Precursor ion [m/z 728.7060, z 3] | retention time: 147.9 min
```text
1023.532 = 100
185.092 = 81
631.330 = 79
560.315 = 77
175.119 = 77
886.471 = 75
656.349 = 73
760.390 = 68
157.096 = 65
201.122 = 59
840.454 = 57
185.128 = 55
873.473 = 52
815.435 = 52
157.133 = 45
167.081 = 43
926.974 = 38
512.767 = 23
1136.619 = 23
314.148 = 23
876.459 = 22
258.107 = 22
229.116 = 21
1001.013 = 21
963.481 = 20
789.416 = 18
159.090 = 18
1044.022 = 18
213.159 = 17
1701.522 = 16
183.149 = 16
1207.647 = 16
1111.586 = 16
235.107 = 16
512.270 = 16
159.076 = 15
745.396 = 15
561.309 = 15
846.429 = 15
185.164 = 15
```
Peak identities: [(157.096, "a2"), (157.133, "internal-AI-CO"), (167.081, "b2-H2O"), (175.119, "y1"), (185.092, "b2"), (185.128, "internal-AI"), (235.107, "internal-SF"), (258.107, "internal-EQ"), (314.148, "b3-H2O"), (512.270, "y10(2+)"), (789.416, "y15(2+)"), (815.435, "y8"), (886.471, "y9"), (926.974, "y18(2+)"), (1023.532, "y10"), (1044.022, "y20(2+)"), (1136.619, "y11"), (1207.647, "y12")]
Best match: PSFSSTLEQAIHAALAAANER, probability 0.99
Chemical formula: C94H150N28O32; Monoisotopic mass: 2183.0971 Da; Error: -0.4 ppm; Share of listed intensity explained: 52%; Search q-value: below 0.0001; Protein match: ATP-dependent Clp protease, ATP-binding subunit ClpA (clpA, Q5LNN4); Position in protein: 2-22; Residues the ladder does not order: S4-T6, L7-Q9, A14-E20

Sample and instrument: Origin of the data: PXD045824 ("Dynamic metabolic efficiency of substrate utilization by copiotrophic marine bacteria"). Species in the dataset: Alteromonas macleodii and Ruegeria pomeroyi DSS-3. Conditions of this sample: strain: DSS-3; material: cells; medium: glucose + acetate. The peptides come from proteins digested with trypsin. Instrument: Orbitrap Fusion.